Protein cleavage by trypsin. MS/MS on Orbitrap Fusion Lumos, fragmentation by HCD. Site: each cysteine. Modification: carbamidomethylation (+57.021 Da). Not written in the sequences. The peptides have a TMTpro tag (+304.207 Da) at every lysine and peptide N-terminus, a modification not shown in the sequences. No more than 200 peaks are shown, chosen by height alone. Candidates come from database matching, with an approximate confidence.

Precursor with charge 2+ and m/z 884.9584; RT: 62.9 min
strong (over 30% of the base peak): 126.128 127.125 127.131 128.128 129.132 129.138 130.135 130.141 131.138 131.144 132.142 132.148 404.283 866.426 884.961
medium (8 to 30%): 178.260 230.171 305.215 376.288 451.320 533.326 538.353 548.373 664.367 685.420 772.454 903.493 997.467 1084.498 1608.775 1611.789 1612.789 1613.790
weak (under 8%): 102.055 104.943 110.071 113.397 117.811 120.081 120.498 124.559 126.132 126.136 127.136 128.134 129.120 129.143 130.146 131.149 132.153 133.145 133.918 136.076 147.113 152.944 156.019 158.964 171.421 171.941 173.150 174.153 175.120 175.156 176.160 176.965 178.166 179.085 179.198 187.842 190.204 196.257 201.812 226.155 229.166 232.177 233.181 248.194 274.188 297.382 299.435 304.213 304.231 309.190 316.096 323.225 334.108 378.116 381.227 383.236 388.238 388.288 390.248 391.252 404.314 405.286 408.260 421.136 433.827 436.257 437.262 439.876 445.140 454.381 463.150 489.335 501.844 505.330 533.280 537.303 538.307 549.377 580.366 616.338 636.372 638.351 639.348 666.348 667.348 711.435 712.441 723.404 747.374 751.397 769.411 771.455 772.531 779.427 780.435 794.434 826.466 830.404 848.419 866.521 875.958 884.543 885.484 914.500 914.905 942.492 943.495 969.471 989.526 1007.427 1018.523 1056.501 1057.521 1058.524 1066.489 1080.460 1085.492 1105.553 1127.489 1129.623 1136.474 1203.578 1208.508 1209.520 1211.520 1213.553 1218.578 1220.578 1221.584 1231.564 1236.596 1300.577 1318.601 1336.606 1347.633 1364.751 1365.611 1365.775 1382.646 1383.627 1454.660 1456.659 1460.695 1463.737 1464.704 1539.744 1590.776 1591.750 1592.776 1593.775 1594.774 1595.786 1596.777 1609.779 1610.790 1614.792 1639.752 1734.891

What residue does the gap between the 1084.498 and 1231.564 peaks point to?
Between the peaks lies a gap of 147.066, matching phenylalanine (F), for which the residue mass is 147.068.

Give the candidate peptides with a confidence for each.
VEMSDMSFSK [99%]

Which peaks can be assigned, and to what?
102.055 is imm E, 120.081 is imm F, 126.128 is reporter, 126.132 is reporter, 126.136 is reporter, 127.125 is reporter, 127.131 is reporter, 127.136 is reporter, 128.128 is reporter, 128.134 is reporter, 129.132 is reporter, 129.138 is reporter, 129.143 is reporter, 130.135 is reporter, 130.141 is reporter, 130.146 is reporter, 131.138 is reporter, 131.144 is reporter, 131.149 is reporter, 132.142 is reporter, 132.148 is reporter, 132.153 is reporter, 133.145 is reporter, 305.215 is tag ion, 316.096 is int(MSD-H2O), 334.108 is int(MSD), 376.288 is a1, 404.283 is b1, 405.286 is b1 13C, 421.136 is int(SDMS), 451.320 is y1, 463.150 is int(EMSD), 505.330 is a2, 533.326 is b2, 538.353 is y2, 636.372 is a3, 664.367 is b3, 685.420 is y3, 723.404 is a4, 751.397 is b4, 772.454 is y4, 848.419 is b5-H2O, 866.426 is b5, 875.958 is prec-H2O^2, 884.961 is prec^2, 903.493 is y5, 969.471 is a6, 997.467 is b6, 1018.523 is y6, 1056.501 is a7, 1066.489 is b7-H2O, 1084.498 is b7, 1085.492 is b7 13C, 1105.553 is y7, 1203.578 is a8, 1213.553 is b8-H2O, 1218.578 is y8-H2O, 1231.564 is b8, 1236.596 is y8, 1300.577 is b9-H2O, 1318.601 is b9, 1347.633 is y9-H2O
Probably mixed in: MTELYDYPK (2+, m/z 884.48): 537.303 is b2, 548.373 is y2, 666.348 is b3, 711.435 is y3, 779.427 is b4, 826.466 is y4, 942.492 is b5, 989.526 is y5, 1057.521 is b6, 1220.578 is b7